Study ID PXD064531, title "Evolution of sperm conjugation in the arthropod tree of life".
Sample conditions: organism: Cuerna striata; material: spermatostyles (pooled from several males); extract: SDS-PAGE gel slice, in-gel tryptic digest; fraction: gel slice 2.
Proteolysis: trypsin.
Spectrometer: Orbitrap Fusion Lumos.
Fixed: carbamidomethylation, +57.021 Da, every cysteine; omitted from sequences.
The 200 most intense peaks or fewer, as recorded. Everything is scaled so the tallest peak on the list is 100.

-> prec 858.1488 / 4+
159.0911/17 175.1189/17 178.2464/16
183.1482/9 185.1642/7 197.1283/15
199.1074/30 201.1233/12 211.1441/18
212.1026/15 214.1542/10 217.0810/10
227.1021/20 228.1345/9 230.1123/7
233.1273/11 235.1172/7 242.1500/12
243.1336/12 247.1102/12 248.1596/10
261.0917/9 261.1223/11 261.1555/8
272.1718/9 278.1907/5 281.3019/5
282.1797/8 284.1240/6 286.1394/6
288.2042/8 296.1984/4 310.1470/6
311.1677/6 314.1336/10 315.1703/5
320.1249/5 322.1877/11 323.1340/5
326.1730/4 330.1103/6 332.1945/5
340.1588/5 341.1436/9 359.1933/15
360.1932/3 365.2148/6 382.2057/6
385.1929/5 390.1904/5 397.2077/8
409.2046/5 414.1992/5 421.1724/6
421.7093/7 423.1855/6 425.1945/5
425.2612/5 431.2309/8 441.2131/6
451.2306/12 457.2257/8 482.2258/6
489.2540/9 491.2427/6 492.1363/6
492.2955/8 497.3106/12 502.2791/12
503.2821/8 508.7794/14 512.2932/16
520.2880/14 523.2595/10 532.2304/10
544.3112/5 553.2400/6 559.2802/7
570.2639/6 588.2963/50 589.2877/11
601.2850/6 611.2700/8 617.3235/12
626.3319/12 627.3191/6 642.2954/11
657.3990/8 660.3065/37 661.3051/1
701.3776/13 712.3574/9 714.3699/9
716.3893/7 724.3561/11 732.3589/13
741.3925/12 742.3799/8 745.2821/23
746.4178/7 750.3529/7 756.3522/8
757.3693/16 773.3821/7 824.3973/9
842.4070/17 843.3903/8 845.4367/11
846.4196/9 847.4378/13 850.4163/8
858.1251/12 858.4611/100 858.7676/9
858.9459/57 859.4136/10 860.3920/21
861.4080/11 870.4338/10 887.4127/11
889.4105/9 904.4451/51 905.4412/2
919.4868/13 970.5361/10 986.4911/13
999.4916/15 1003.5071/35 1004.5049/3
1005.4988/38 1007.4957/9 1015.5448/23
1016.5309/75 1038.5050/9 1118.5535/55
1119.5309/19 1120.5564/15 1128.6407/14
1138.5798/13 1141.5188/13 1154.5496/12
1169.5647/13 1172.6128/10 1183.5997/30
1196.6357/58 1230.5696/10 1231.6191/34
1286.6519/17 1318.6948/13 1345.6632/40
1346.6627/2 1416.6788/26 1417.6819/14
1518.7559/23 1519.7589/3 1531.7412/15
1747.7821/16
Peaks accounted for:
| m/z | ion |
|---|---|
| 175.1189 | y1 +R |
| 288.2042 | y2 +I |
| 425.2612 | y3 +H |
| 512.2932 | y4 +S |
| 626.3319 | y5 +N |
| 757.3693 | y6 +M |
| 904.4451 | y7 +F |
| 1003.5071 | y8 +V |
| 1118.5535 | y9 +D |
| 1231.6191 | y10 +L |
| 1345.6632 | y11 +N |
| 1416.6788 | y12 +A |
| 1531.7412 | y13 +D |
| 1747.7821 | y15 +SE |
| 242.1500 | b2 +QI |
| 660.3065 | b6 |
| 773.3821 | b7 +I |
| 887.4127 | y7-NH3 |
| 986.4911 | y8-NH3 |
| 642.2954 | b6-H2O |
| 756.3522 | b7-NH3 |
| 842.4070 | b8-H2O |
| 843.3903 | b8-NH3 |
| 1119.5309 | b10-NH3 |
| 214.1542 | a2 |
| 414.1992 | int. DANL |
| 492.1363 | int. CSED |
| 661.3051 | b6 isotope |
| 905.4412 | y7 isotope |
| 1004.5049 | y8 isotope |
| 1346.6627 | y11 isotope |
| 1417.6819 | y12 isotope |
Call: QIESMAISLYGSEICSEDANLDVFMNSHIR - good
Modified residues: only the fixed ones
Formula: C145H229N39O51S3
Theoretical neutral mass: 3428.5687 Da
Precursor error: -0.8 ppm
Intensity explained: 25%
Backbone bonds with an ion: 17 of 29
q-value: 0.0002
Order not fixed by the main ion series: Q1-I2, E3-A6, S8-C15, S16-E17